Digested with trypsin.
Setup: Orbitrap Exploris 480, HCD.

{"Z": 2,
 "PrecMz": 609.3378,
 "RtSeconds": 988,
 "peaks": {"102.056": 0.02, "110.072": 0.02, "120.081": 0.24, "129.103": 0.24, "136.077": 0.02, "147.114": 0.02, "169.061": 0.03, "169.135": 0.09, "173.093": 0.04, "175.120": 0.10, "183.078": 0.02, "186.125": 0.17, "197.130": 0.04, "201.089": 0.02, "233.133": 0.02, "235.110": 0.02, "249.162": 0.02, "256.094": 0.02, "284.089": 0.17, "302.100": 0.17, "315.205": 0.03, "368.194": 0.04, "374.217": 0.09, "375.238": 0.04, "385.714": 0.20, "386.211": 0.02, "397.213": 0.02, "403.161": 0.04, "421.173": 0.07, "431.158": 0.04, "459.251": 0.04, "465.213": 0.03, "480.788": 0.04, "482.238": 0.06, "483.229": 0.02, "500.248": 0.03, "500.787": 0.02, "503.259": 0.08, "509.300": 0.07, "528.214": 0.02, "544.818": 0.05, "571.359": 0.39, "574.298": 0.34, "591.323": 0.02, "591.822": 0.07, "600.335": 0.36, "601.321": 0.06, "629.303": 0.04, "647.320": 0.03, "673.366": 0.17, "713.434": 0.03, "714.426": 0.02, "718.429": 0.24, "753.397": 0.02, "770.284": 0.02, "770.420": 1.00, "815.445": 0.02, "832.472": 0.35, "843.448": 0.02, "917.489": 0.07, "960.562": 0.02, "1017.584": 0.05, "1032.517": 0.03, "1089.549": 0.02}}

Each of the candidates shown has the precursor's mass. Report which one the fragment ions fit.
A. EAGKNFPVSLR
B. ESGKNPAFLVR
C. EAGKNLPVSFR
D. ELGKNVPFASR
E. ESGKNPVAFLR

Candidate A.

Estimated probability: 0.99
Fragment assignments: 571.359 (y5) | 600.335 (precursor-H2O 2+) | 832.472 (y7) | 120.081 (F immonium) | 718.429 (y6) | 175.120 (y1) | 509.300 (y9 2+) | 482.238 (b5-H2O) | 544.818 (y10 2+) | 1017.584 (y9) | 368.194 (b4-H2O) | 629.303 (b6-H2O) | 375.238 (y3) | 173.093 (a2) | 480.788 (y8 2+) | 500.248 (b5) | 647.320 (b6) | 815.445 (y7-NH3) | 102.056 (a1) | 960.562 (y8) | 201.089 (b2) | 183.078 (b2-H2O) | 500.787 (y9-NH3 2+) | 843.448 (b8)
Another precursor seems to contribute: EGDFPVAEGAAR (2+, m/z 609.79): 302.100 (b3) | 374.217 (y4) | 503.259 (y5) | 574.298 (y6) | 673.366 (y7) | 770.420 (y8) | 917.489 (y9) | 1032.517 (y10)